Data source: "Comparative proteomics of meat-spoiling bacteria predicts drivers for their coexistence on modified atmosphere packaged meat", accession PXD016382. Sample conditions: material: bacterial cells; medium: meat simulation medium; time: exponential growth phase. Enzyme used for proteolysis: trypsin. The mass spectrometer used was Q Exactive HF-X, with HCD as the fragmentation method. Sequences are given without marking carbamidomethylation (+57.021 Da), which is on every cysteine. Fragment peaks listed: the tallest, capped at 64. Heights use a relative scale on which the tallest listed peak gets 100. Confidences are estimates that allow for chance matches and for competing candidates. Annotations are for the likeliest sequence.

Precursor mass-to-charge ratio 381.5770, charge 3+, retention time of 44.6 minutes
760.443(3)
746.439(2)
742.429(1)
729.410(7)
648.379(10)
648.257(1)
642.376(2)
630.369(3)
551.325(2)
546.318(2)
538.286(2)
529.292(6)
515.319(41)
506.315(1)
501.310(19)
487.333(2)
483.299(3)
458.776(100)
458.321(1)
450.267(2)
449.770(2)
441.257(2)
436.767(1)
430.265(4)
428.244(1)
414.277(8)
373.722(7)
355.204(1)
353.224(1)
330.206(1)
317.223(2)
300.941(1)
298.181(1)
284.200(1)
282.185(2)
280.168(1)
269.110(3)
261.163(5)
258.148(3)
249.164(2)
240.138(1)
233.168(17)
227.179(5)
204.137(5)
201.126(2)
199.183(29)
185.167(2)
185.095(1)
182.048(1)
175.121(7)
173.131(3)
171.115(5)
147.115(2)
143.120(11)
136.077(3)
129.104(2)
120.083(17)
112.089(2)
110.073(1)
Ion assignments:
175.121,y1 +R
546.318,y4 +TNR
330.206,y5²⁺ +I
746.439,y6 +S
373.722,y6²⁺
430.265,y7²⁺ +L
458.776,y8²⁺ +G
515.319,y9²⁺ +L
227.179,b2 +LL
284.200,b3 +G
428.244,y3-NH3
529.292,y4-NH3
642.376,y5-NH3
729.410,y6-NH3
449.770,y8-H2O²⁺
450.267,y8-NH3²⁺
506.315,y9-H2O²⁺
199.183,a2
143.120,internal LG-CO
171.115,internal LG
173.131,internal LS-CO
201.126,internal LS
240.138,internal GLS-H2O
258.148,internal GLS
112.089,imm(R-NH3)
Best match: LLGLSITNRR 99%
Modifications: none
Chemical formula: C49H91N17O14
Monoisotopic mass: 1141.6931 Da
Error: +14.0 ppm
Share of listed intensity explained: 66%
Bonds covered: 7 of 9
Protein match: Alcohol dehydrogenase (eutG, A0A1D2KHZ6)
Position in protein: 298-307
Species: Brochothrix thermosphacta
Observed mass: 1141.709 Da
Order not shown by the fragments: T7-R9